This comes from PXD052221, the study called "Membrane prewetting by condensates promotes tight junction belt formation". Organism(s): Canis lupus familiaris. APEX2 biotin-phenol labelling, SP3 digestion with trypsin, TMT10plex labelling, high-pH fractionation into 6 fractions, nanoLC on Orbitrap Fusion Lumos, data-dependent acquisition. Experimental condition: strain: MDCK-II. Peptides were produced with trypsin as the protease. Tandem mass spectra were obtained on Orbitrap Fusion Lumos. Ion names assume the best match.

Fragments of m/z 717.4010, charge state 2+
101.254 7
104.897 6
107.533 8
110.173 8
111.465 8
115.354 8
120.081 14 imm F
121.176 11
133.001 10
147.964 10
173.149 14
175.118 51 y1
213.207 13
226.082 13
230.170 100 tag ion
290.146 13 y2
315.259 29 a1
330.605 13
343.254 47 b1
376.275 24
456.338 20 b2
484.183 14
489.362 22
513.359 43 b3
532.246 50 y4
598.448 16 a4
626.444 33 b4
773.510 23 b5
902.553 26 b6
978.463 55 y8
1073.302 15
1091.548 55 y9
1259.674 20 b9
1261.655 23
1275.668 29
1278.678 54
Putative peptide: [+229.1629]-LLGIFENQDR
Posterior probability: 0.99
Other candidates: nothing close
Share of listed intensity explained: 66% | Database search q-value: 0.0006 | Protein: diphosphoinositol-polyphosphate diphosphatase (NUDT4, A0A8P0TN24) | Location: 80-89 | Taxon: Canis lupus | Order not shown by the fragments: N7-Q8